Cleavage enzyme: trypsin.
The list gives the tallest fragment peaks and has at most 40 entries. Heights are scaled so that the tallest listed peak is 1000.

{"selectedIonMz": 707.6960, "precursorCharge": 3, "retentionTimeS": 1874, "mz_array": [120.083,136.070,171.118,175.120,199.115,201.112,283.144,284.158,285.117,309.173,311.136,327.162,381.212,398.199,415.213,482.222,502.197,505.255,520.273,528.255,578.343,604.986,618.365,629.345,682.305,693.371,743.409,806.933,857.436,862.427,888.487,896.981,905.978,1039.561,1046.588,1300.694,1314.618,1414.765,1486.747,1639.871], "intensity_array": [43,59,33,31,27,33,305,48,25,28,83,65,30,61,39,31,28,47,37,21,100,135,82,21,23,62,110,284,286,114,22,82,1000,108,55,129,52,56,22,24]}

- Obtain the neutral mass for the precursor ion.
  2120.066 Da, which is the difference m/z − 1.00728 multiplied by 3.

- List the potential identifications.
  {"YFPTQALNFAFKDQFKR": "very strong, 99%"}

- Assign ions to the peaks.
  120.083 (immonium F), 175.120 (y1), 283.144 (a2), 311.136 (b2), 327.162 (internal-PTQ), 398.199 (internal-PTQA), 520.273 (y8²⁺), 578.343 (y4), 693.371 (y5), 806.933 (y13²⁺), 857.436 (y14²⁺), 896.981 (y15-H2O²⁺), 905.978 (y15²⁺), 1039.561 (y8), 1300.694 (y10)

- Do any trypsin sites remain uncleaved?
  Number missed: 2, directly after K12 and K16.